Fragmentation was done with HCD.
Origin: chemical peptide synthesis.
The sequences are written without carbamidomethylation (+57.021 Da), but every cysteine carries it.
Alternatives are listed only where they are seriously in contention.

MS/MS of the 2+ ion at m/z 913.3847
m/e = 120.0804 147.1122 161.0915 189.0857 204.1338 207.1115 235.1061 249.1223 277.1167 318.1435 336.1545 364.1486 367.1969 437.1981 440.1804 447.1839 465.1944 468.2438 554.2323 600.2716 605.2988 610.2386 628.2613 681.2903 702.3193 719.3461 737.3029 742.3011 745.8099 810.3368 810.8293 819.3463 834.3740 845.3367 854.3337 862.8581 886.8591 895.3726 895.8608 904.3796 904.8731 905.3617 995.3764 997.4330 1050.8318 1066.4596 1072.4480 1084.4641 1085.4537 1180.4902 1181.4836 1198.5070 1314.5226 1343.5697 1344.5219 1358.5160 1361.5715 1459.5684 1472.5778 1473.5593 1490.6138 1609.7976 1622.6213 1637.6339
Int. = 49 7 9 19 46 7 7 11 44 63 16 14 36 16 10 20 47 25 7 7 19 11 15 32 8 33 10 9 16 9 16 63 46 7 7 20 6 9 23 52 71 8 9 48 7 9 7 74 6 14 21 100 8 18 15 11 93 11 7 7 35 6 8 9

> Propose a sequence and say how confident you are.
TSFEYNSYDNHTYGK
Conf.: 99%

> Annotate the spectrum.
147.11	y1 +K
204.13	y2 +G
367.20	y3 +Y
468.24	y4 +T
605.30	y5 +H
719.35	y6 +N
834.37	y7 +D
997.43	y8 +Y
1084.46	y9 +S
1198.51	y10 +N
1361.57	y11 +Y
681.29	y11²⁺
1490.61	y12 +E
745.81	y12²⁺
819.35	y13²⁺ +F
862.86	y14²⁺ +S
189.09	b2 +TS
336.15	b3 +F
465.19	b4 +E
628.26	b5 +Y
742.30	b6 +N
1358.52	b11
1459.57	b12 +T
1622.62	b13 +Y
702.32	y6-NH3
1066.46	y9-H2O
1180.49	y10-H2O
1181.48	y10-NH3
1343.57	y11-H2O
737.30	y12-NH3²⁺
810.34	y13-H2O²⁺
810.83	y13-NH3²⁺
318.14	b3-H2O
447.18	b4-H2O
161.09	a2
437.20	a4
904.38	precursor-H2O²⁺
904.87	precursor-NH3²⁺
207.11	internal SF-CO
235.11	internal SF
249.12	internal FE-CO
277.12	internal FE
364.15	internal SFE
440.18	internal FEY
120.08	imm(F)

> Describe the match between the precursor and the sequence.
m/z (calc) = 913.3868; error = -2.3 ppm.

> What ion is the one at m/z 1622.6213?
m/z 1622.6213: b13, the first 13 residues (TSFEYNSYDNHTY), charge 1+.

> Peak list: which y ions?
y1, y2, y3, y4, y5, y6, y7, y8, y9, y10, y11, y12, y13 and y14.

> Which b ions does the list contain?
b2, b3, b4, b5, b6, b11, b12 and b13.